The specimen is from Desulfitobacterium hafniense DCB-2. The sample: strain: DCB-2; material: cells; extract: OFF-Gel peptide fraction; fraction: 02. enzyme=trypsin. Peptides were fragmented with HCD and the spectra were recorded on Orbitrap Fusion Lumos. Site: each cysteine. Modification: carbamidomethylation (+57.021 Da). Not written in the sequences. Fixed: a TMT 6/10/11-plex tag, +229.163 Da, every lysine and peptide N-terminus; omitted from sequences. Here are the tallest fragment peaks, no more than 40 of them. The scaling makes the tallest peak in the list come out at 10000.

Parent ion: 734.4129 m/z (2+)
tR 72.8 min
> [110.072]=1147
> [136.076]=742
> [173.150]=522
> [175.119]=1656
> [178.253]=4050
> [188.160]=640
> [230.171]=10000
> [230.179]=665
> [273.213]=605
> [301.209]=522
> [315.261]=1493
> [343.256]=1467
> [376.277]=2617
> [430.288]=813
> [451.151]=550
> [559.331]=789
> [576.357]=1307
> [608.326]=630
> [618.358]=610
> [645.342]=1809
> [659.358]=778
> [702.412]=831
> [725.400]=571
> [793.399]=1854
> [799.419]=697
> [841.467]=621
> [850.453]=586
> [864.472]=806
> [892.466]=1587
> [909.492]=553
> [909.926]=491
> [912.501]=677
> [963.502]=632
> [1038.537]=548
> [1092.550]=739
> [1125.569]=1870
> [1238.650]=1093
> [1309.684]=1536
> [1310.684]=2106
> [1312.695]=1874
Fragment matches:
tag ion: 230.171
a1: 315.261
b1: 343.256
y1: 376.277
b2: 430.288
int. SEAM(diox): 451.151
b3: 559.331
y3: 576.357
p-H2O 2+: 725.400
b5: 793.399
a6: 864.472
b6: 892.466
y6: 909.492
b7: 963.502
y7: 1038.537
b8: 1092.550
y8: 1125.569
Proposed peptide: ISEAM(diox)VAEK
Assignment confidence: good
Elemental formula: C57[13C]8H112N12[15N]2O21S; Precursor mass error: +3.8 ppm; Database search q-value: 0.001; Measured neutral mass: 1466.811 Da